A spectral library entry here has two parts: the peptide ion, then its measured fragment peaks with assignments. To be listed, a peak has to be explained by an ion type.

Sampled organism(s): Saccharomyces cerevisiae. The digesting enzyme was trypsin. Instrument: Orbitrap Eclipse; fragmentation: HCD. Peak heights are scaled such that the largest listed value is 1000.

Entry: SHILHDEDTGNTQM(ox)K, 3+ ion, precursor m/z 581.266
* 225.097 -> 1000 (b2+)
* 474.214 -> 448 (b8++)
* 338.178 -> 387 (b3+)
* 416.698 -> 342 (b7++)
* 352.178 -> 277 (b6++)
* 197.102 -> 239 (a2+)
* 694.316 -> 216 (y6+)
* 630.321 -> 178 (y6-CH4SO+)
* 294.664 -> 158 (b5++)
Confidence in the match: firm

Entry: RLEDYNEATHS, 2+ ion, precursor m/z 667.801
* 1092.492 -> 1000 (b9+)
* 243.108 -> 572 (y2+)
* 658.797 -> 567 (p-H2O++)
* 991.446 -> 418 (b8+)
* 1074.483 -> 405 (b9-H2O+)
* 920.409 -> 317 (b7+)
* 514.261 -> 296 (b4+)
* 1064.498 -> 252 (a9+)
* 225.097 -> 234 (y2-H2O+)
* 615.281 -> 218 (b10++)
* 344.155 -> 177 (y3+)
* 606.274 -> 138 (b10-H2O++)
* 791.367 -> 118 (b6+)
* 821.340 -> 107 (y7+)
* 963.449 -> 96 (a8+)
* 460.708 -> 87 (b7++)
* 892.416 -> 84 (a7+)
* 239.113 -> 78 (int. TH)
* 415.193 -> 65 (y4+)
* 326.145 -> 61 (y3-H2O+)
* 399.234 -> 56 (b3+)
* 211.118 -> 48 (int. TH-CO)
* 546.752 -> 45 (b9++)
* 677.325 -> 44 (b5+)
* 496.228 -> 37 (b8++)
* 803.331 -> 26 (y7-H2O+)
* 936.371 -> 26 (y8+)
* 452.195 -> 24 (b7-NH3++)
* 397.182 -> 23 (y4-H2O+)
* 537.746 -> 20 (b9-H2O++)
* 1178.499 -> 20 (y10+)
Confidence in the match: firm

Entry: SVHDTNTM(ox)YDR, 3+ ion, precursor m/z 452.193
* 159.112 -> 1000 (a2+)
* 175.118 -> 807 (y1+)
* 290.145 -> 669 (y2+)
* 536.246 -> 563 (y4-CH4SO+)
* 369.163 -> 540 (b7-H2O++)
* 600.245 -> 530 (y4+)
* 324.166 -> 360 (b3+)
* 654.283 -> 354 (b6+)
* 737.323 -> 342 (b7-H2O+)
* 439.193 -> 281 (b4+)
* 306.156 -> 220 (b3-H2O+)
* 522.232 -> 213 (b5-H2O+)
* 273.119 -> 197 (y2-NH3+)
Confidence in the match: firm

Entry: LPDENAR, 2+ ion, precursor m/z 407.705
* 604.267 -> 1000 (y5+)
* 351.164 -> 749 (y6++)
* 701.318 -> 640 (y6+)
* 489.239 -> 402 (y4+)
* 175.118 -> 237 (y1+)
* 360.198 -> 124 (y3+)
* 213.086 -> 78 (int. PD)
* 183.149 -> 61 (a2+)
* 185.091 -> 59 (int. PD-CO)
* 158.092 -> 55 (y1-NH3+)
* 246.155 -> 42 (y2+)
* 586.257 -> 34 (y5-H2O+)
* 211.143 -> 29 (b2+)
* 244.093 -> 29 (int. EN)
* 527.204 -> 25 (int. PDENA)
Confidence in the match: firm